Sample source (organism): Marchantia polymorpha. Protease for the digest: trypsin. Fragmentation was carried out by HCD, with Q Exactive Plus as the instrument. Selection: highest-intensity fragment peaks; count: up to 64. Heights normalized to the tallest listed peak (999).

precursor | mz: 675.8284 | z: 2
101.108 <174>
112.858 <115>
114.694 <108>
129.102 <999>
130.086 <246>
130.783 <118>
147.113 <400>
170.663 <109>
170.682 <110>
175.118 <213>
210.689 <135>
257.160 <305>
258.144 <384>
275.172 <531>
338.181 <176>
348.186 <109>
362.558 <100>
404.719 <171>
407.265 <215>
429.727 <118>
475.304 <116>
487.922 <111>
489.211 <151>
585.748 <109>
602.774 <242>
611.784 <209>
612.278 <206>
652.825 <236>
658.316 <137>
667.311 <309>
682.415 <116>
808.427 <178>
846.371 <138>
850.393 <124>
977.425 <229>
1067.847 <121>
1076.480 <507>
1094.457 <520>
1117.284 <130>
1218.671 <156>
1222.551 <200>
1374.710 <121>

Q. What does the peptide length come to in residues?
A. A total of 11 residues.

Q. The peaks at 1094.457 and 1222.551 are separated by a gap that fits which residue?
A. The two peaks differ by 128.094; this matches lysine (K), residue mass 128.095.

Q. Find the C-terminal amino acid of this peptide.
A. Lysine, K.

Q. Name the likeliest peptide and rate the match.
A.
  KKEDC[Carbamidomethyl]MNAVQK - 99%

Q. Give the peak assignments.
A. y1 at 147.113; y2 at 275.172; y7 at 850.393; y9 at 1094.457; y10 at 1222.551; y10²⁺ at 611.784; b8 at 977.425; b8²⁺ at 489.211; b9 at 1076.480; b10²⁺ at 602.774; y1-H2O at 129.102; y1-NH3 at 130.086; y2-H2O at 257.160; y2-NH3 at 258.144; a1 at 101.108; prec-NH3²⁺ at 667.311

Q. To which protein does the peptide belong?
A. 2,4-dienoyl-CoA reductase [(3E)-enoyl-CoA-producing] (AXG93_517s1190, A0A176VKY1), residues 74 to 84.

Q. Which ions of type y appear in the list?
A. y1, y2, y7, y9 and y10.

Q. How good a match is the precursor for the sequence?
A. The m/z should be 675.8289 in theory, so the error is -0.7 ppm.